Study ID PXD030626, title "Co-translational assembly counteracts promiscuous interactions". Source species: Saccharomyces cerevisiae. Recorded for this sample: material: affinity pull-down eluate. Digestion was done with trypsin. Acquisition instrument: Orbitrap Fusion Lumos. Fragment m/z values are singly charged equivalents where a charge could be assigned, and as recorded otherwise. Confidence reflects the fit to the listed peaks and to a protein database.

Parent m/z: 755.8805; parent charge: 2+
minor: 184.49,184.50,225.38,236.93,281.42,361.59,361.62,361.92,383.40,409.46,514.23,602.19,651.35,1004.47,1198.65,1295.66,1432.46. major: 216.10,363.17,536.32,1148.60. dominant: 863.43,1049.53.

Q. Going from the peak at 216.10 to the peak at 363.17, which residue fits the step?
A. The gap equals 147.07 and corresponds to phenylalanine (F), which has a residue mass of 147.07.

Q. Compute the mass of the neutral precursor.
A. Using (m/z − 1.00728) × 2, the mass is 1509.746 Da.

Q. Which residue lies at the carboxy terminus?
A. Arginine, i.e. R.

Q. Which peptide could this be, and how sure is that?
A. TNFVSVPDDVYVR (0.99)

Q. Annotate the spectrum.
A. 216.10 [b2] | 363.17 [b3] | 536.32 [y4] | 651.35 [y5] | 863.43 [y7] | 1049.53 [y9] | 1148.60 [y10] | 1295.66 [y11]

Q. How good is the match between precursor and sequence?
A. The m/z calculates to 755.8805, so the error is +0.1 ppm.

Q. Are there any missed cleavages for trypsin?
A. Missed sites: 0.

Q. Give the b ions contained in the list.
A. b2 and b3.

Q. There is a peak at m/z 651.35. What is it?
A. The peak at m/z 651.35 is the ion y5, which here means the last 5 residues (DVYVR), charge 1+.